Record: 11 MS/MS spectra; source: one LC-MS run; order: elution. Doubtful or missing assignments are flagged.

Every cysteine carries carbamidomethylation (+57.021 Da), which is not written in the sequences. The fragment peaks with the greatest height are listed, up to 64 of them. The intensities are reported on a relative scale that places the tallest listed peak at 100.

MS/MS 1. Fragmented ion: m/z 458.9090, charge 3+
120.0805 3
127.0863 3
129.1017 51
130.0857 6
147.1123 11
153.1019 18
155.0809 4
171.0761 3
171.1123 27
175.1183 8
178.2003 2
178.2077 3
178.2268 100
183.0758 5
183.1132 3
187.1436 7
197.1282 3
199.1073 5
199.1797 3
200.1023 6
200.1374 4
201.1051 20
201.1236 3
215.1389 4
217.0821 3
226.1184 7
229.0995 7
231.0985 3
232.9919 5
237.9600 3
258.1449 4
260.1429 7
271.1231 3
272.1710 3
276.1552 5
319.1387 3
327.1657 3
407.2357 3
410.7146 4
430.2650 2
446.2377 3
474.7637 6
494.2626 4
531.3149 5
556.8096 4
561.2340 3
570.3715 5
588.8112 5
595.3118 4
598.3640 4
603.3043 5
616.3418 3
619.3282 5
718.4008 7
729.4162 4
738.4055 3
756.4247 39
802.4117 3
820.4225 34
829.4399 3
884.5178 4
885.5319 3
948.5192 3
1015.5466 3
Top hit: TPPMKPQTSM[Oxidation]LK (confidence 99%)
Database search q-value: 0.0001
Labelled peaks: 129.1017 -> y1-H2O, 130.0857 -> y1-NH3, 147.1123 -> y1, 171.1123 -> a2, 199.1073 -> b2, 327.1657 -> int. PQT, 407.2357 -> y3, 410.7146 -> y7^2, 430.2650 -> y4-CH4SO, 474.7637 -> y8^2, 494.2626 -> y4, 531.3149 -> y5-CH4SO, 556.8096 -> y10-CH4SO^2, 561.2340 -> int. PQTSM[Oxidation], 588.8112 -> y10^2, 595.3118 -> y5, 756.4247 -> y7-CH4SO, 802.4117 -> y7-H2O, 820.4225 -> y7, 884.5178 -> y8-CH4SO, 948.5192 -> y8

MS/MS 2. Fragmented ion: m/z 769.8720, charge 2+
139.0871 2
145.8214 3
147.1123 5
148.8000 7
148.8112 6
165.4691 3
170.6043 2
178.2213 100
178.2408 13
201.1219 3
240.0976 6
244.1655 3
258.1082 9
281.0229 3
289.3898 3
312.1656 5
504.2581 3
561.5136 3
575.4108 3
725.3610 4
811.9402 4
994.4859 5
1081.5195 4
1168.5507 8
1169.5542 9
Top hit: EQISSSMGTKDEVK (confidence 90%)
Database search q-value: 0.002
Labelled peaks: 147.1123 -> y1, 240.0976 -> b2-H2O, 258.1082 -> b2, 994.4859 -> y9, 1081.5195 -> y10, 1168.5507 -> y11, 1169.5542 -> y11 13C

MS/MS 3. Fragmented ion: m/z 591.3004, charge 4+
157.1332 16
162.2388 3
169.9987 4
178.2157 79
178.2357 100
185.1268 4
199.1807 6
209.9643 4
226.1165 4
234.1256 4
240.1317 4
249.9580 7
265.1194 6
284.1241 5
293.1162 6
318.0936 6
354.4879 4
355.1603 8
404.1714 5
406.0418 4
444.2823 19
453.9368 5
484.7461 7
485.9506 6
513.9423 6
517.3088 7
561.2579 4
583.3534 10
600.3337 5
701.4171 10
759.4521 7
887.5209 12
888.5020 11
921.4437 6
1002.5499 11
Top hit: AIKPEGATSDDFQDSVEKPSLK (confidence 60%)
Labelled peaks: 157.1332 -> a2, 185.1268 -> b2, 444.2823 -> y4, 701.4171 -> y6, 887.5209 -> y8, 1002.5499 -> y9

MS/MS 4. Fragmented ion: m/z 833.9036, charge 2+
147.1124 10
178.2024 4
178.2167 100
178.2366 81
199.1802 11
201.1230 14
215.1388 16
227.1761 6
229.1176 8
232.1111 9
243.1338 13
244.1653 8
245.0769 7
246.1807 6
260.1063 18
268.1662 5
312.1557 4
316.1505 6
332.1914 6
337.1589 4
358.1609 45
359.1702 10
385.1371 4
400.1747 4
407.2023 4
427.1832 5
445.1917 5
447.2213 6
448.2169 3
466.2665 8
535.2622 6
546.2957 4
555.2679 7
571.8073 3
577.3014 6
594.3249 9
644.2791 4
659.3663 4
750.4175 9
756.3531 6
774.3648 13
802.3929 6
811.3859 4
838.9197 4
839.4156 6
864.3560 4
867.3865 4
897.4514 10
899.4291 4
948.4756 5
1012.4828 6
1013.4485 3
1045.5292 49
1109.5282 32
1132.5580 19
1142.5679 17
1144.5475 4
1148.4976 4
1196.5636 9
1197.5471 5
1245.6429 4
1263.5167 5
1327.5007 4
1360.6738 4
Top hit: IEDLSPDM[Oxidation]GVQGYVK (confidence 99%)
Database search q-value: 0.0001
Labelled peaks: 147.1124 -> y1, 215.1388 -> a2, 243.1338 -> b2, 246.1807 -> y2, 316.1505 -> int. DLS, 358.1609 -> b3, 445.1917 -> int. EDLS, 448.2169 -> int. VQGY, 466.2665 -> y4, 555.2679 -> y10^2, 577.3014 -> y5-NH3, 594.3249 -> y5, 750.4175 -> y7, 897.4514 -> y8, 948.4756 -> y9-CH4SO, 1012.4828 -> y9, 1045.5292 -> y10-CH4SO, 1109.5282 -> y10, 1132.5580 -> y11-CH4SO, 1196.5636 -> y11, 1245.6429 -> y12-CH4SO, 1360.6738 -> y13-CH4SO

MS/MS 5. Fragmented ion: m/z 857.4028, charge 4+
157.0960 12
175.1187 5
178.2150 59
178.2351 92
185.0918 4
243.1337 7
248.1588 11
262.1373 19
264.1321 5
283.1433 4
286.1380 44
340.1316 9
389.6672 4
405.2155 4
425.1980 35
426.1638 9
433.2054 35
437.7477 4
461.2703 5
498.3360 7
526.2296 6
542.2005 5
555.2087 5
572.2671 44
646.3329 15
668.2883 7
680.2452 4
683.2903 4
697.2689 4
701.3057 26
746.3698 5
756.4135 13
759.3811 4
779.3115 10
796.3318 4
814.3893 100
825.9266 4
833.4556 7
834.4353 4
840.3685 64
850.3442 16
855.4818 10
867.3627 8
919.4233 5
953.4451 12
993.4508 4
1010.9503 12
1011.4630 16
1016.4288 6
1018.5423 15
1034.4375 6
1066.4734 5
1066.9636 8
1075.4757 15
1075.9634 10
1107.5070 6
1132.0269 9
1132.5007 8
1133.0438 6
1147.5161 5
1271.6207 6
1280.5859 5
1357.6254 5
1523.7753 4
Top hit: QCAEAHVAPSIIEDGEIDREVNCGSEVNVTK (confidence 90%)
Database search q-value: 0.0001
Labelled peaks: 248.1588 -> y2, 340.1316 -> b6-H2O^2, 389.6672 -> b7-H2O^2, 461.2703 -> y4, 526.2296 -> b10^2, 542.2005 -> b5-H2O, 680.2452 -> b6-NH3, 697.2689 -> b6, 746.3698 -> y13^2, 759.3811 -> y7-NH3, 779.3115 -> b7-NH3, 796.3318 -> b7, 850.3442 -> b8-NH3, 867.3627 -> b8, 953.4451 -> y17^2, 993.4508 -> y9, 1010.9503 -> y18^2, 1034.4375 -> b10-NH3, 1066.4734 -> y19-H2O^2, 1066.9636 -> y19-NH3^2, 1075.4757 -> y19^2, 1107.5070 -> y10, 1132.0269 -> y20^2, 1147.5161 -> b11-NH3, 1271.6207 -> y23-H2O^2, 1280.5859 -> y23^2

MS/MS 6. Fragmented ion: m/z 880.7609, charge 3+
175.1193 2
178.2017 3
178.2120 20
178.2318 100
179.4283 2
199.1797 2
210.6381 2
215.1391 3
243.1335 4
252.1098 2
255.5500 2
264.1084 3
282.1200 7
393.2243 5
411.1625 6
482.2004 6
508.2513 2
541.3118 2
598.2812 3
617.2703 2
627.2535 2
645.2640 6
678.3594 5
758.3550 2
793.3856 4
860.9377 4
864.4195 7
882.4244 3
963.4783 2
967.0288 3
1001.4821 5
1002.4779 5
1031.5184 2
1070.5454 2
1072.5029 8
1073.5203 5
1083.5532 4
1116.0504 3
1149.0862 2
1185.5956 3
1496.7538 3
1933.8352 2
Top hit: SGHEAYIVSHNM[Oxidation]LLAHADAVDAFR (confidence 99%)
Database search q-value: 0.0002
Labelled peaks: 175.1193 -> y1, 264.1084 -> b3-H2O, 282.1200 -> b3, 393.2243 -> y3, 411.1625 -> b4, 482.2004 -> b5, 508.2513 -> y4, 598.2812 -> b11^2, 617.2703 -> a6, 627.2535 -> b6-H2O, 645.2640 -> b6, 678.3594 -> y6, 758.3550 -> b7, 793.3856 -> y7, 864.4195 -> y8, 1001.4821 -> y9, 1002.4779 -> y9 13C, 1185.5956 -> y11

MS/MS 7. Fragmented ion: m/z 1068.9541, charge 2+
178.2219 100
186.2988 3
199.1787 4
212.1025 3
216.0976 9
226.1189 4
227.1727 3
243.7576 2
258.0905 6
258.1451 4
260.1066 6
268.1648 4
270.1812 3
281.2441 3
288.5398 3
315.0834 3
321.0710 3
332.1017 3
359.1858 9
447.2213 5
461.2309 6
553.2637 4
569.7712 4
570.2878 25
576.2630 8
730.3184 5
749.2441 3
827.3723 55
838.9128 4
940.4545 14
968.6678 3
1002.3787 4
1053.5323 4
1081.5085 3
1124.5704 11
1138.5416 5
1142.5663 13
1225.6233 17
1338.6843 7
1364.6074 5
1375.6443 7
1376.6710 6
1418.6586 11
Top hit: NGCCCM[Oxidation]ITAIIPCPNPDK (confidence 99%)
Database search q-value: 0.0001
Labelled peaks: 332.1017 -> b3, 553.2637 -> y5-NH3, 570.2878 -> y5, 730.3184 -> y6, 827.3723 -> y7, 940.4545 -> y8, 1053.5323 -> y9, 1124.5704 -> y10, 1225.6233 -> y11

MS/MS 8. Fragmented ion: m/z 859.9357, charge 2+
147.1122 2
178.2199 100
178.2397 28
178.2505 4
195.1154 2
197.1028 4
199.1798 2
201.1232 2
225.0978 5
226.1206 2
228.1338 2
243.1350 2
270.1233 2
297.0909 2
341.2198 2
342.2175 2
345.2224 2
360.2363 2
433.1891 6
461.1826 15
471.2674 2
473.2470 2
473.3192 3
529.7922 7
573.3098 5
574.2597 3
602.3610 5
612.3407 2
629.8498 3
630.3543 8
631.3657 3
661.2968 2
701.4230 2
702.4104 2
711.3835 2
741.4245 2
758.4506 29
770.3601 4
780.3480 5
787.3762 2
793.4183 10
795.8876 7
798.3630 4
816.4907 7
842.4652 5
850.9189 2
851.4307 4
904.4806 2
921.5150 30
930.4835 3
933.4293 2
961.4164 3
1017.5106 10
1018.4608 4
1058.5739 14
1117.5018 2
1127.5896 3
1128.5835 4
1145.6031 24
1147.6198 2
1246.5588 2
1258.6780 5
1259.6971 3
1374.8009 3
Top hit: [Gln->pyro-Glu]-QWYLSHYGVELGRK (confidence 99%)
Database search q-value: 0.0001
Labelled peaks: 147.1122 -> y1, 197.1028 -> int. SH-CO, 201.1232 -> int. LS, 225.0978 -> int. SH, 243.1350 -> int. EL, 270.1233 -> a2, 360.2363 -> y3, 433.1891 -> a3, 461.1826 -> b3, 473.3192 -> y4, 529.7922 -> y9^2, 573.3098 -> y10^2, 574.2597 -> b4, 602.3610 -> y5, 629.8498 -> y11^2, 661.2968 -> b5, 701.4230 -> y6, 711.3835 -> y12^2, 741.4245 -> y7-NH3, 758.4506 -> y7, 770.3601 -> a6, 780.3480 -> b6-H2O, 798.3630 -> b6, 850.9189 -> parent-H2O^2, 851.4307 -> parent-NH3^2, 904.4806 -> y8-NH3, 921.5150 -> y8, 933.4293 -> a7, 961.4164 -> b7, 1018.4608 -> b8, 1058.5739 -> y9, 1117.5018 -> b9, 1127.5896 -> y10-H2O, 1128.5835 -> y10-NH3, 1145.6031 -> y10, 1246.5588 -> b10, 1258.6780 -> y11

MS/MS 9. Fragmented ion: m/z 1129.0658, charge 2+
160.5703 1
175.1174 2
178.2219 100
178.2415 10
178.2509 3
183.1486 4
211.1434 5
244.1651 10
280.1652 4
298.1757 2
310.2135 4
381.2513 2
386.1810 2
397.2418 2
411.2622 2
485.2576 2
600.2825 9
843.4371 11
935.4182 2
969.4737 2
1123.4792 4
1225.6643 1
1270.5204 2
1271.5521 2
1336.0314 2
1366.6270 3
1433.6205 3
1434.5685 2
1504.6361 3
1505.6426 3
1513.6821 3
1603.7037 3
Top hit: ISPIVAYFSTGYDPCKVDPK (confidence 90%)
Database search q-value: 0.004
Labelled peaks: 244.1651 -> y2, 280.1652 -> b3-H2O, 298.1757 -> b3, 411.2622 -> b4, 843.4371 -> y7, 1366.6270 -> y12

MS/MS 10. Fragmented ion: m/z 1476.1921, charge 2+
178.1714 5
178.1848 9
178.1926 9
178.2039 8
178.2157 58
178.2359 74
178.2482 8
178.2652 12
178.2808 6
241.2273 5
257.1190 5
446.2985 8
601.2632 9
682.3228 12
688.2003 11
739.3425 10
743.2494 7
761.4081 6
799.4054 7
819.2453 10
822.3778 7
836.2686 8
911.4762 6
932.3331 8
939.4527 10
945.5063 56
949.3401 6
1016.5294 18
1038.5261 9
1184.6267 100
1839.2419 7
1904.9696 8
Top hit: NGDCSNGMIVSTTTESIPAAPSWETVVK (confidence 90%)
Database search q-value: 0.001
Labelled peaks: 446.2985 -> y4, 601.2632 -> int. PSWET, 688.2003 -> b7-NH3, 761.4081 -> y6, 799.4054 -> y15-NH3^2, 819.2453 -> b8-NH3, 836.2686 -> b8, 932.3331 -> b9-NH3, 945.5063 -> y8, 949.3401 -> b9, 1016.5294 -> y9, 1184.6267 -> y11

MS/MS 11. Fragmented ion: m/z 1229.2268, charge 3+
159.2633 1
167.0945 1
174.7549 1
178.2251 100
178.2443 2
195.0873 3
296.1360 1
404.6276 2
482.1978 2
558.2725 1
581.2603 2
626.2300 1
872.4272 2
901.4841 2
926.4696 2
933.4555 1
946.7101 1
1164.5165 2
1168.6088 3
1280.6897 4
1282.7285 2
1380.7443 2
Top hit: GHTADVVDLNWSPDDSM[Oxidation]LASGSLDNTVHIWNM[Oxidation]R (confidence 60%)
Labelled peaks: 167.0945 -> a2, 195.0873 -> b2, 296.1360 -> b3, 482.1978 -> b5, 581.2603 -> b6, 872.4272 -> y6

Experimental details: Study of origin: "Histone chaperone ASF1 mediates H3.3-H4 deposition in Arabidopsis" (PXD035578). Sample source (organism): Arabidopsis thaliana. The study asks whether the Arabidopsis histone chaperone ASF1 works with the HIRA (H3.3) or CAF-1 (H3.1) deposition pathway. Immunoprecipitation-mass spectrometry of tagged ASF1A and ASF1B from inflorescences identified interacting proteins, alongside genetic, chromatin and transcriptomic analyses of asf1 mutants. Conditions of this sample: strain: Col-0; method: IP-MS, 140 min gradient, Orbitrap. The protein sample was treated with trypsin for digestion. Note that fragmentation was by HCD.